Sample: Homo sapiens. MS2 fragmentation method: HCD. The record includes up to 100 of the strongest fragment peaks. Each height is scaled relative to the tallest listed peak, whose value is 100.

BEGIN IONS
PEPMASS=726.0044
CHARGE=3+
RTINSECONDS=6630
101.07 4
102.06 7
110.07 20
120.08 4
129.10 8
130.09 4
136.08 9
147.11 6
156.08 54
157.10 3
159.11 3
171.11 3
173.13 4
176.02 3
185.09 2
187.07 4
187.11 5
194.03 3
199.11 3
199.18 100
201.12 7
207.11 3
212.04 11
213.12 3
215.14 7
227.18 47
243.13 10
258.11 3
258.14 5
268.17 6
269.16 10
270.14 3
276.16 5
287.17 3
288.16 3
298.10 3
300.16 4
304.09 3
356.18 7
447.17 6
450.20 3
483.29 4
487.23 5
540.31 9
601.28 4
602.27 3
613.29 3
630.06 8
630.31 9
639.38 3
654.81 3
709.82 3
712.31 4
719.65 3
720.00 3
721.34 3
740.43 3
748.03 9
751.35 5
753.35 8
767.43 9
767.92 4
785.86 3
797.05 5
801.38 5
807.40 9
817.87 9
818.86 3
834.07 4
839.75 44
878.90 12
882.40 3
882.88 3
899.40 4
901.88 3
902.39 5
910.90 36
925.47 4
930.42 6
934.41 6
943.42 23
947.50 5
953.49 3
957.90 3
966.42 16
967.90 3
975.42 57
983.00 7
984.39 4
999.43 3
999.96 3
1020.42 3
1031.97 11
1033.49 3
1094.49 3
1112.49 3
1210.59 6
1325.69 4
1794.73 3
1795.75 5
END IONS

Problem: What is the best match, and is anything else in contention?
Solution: LLEGEESRLESGM[Oxidation]QNMSIH
How sure: 99%

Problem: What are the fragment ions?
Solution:
  199.18 a2
  975.42 y17++
  156.08 y1
  227.18 b2
  910.90 b16++
  943.42 y17-CH4SO++
  110.07 Imm-H
  966.42 y17-H2O++
  1031.97 y18++
  243.13 int. LE
  269.16 y2
  817.87 y14++
  753.35 y13++
  215.14 int. LE-CO
  102.06 Imm-E
  201.12 int. SI
  447.17 int. GM[Oxidation]QN
  487.23 y4
  902.39 b16-NH3++
  300.16 int. LEG
  173.13 int. SI-CO
  601.28 y5
  187.07 int. EG
  712.31 y6-NH3
  101.07 Imm-Q
  999.96 y18-CH4SO++
  1020.42 y9
  721.34 y13-CH4SO++
  709.82 y12++
  901.88 y16-H2O++
  720.00 prec-H2O+++

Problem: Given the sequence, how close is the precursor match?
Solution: By calculation the m/z is 726.0051, which means an error of -1.0 ppm.

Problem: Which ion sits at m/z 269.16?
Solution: The signal at m/z 269.16 is annotated y2: the last 2 residues (IH), charge 1+.